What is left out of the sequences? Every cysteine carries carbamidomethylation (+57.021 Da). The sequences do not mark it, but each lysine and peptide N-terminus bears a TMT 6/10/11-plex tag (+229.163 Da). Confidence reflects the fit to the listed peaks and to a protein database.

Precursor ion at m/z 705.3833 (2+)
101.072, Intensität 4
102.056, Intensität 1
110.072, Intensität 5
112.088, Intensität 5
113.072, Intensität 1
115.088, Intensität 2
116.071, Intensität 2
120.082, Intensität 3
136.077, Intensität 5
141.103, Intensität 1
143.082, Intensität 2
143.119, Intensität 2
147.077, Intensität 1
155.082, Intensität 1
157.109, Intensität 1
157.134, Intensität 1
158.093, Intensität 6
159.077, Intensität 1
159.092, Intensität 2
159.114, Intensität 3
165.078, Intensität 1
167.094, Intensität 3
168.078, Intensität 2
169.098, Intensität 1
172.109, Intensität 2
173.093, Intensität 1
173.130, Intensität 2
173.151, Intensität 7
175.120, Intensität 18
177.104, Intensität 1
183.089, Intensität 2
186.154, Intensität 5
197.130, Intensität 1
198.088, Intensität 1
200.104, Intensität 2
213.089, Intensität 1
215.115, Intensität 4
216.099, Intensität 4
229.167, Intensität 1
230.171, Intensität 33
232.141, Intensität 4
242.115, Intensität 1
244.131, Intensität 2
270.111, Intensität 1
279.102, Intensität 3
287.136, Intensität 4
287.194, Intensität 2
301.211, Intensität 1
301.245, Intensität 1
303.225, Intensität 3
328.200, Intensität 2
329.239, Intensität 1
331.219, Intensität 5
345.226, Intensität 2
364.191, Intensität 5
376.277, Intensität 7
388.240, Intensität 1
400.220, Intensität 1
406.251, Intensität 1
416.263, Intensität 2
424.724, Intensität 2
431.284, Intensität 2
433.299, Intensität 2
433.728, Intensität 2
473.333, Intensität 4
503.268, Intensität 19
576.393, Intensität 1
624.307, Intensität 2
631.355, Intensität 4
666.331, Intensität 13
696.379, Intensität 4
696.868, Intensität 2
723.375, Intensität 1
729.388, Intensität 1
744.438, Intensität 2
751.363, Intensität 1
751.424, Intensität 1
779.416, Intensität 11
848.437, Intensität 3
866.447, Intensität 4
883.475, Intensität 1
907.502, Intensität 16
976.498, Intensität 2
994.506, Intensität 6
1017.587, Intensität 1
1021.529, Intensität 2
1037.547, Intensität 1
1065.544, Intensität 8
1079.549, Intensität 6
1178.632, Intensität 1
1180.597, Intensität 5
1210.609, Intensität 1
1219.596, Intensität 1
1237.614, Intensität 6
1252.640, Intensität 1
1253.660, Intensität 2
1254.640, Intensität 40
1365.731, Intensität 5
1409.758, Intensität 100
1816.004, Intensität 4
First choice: TGDYISQAIGR
Estimated confidence: 0.99
PTMs: only the fixed ones | Mass error: +0.5 ppm | Cleavages seen: 10 of 10 | Species: Cupriavidus necator
Assignments:
- imm(Q), 101.072
- imm(R-NH3), 112.088
- imm(Y), 136.077
- y1-H2O, 157.109
- y1-NH3, 158.093
- y1, 175.120
- y2-NH3, 215.115
- whole tag, 230.171
- y2, 232.141
- int. SQA, 287.136
- a1, 303.225
- y3-NH3, 328.200
- b1, 331.219
- y3, 345.226
- b2, 388.240
- int. ISQA, 400.220
- y4, 416.263
- b3, 503.268
- y6, 631.355
- b4, 666.331
- prec-H2O++, 696.379
- prec-NH3++, 696.868
- y7, 744.438
- a5, 751.424
- b5, 779.416
- b6-H2O, 848.437
- b6, 866.447
- y8, 907.502
- b7-H2O, 976.498
- b7, 994.506
- a8, 1037.547
- b8, 1065.544
- y10, 1079.549
- b9, 1178.632
- prec, 1409.758

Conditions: The sample was obtained from Cupriavidus necator H16. Sample conditions: strain: H16; material: cells. Proteolytic enzyme: trypsin. Note that the instrument was Q Exactive. Where isotope peaks gave a fragment's charge, it was converted to its singly charged m/z.